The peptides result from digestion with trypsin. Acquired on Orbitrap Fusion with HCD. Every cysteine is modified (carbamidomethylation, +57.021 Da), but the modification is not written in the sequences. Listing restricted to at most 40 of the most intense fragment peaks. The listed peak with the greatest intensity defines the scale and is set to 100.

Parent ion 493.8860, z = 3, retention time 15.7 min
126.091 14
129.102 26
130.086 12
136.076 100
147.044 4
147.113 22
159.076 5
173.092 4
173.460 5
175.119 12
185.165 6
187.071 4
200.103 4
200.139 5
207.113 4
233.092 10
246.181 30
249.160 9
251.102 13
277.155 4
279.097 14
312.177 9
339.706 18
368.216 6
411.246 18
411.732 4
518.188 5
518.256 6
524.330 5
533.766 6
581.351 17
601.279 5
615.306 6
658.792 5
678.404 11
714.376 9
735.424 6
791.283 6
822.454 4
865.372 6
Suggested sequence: YDAEAHDM(+15.99)IGDVK [0.90]
Modified residues: oxidation on M8 | Formula: C62H94N16O24S | Explained intensity: 51% | Precursor neutral mass: 1478.636 Da
Annotation: y1-H2O 129.102 | y1-NH3 130.086 | Imm-Y 136.076 | y1 147.113 | internal DA-CO 159.076 | internal DA 187.071 | y2 246.181 | a2 251.102 | b2 279.097 | y11(2+) 601.279 | y12(2+) 658.792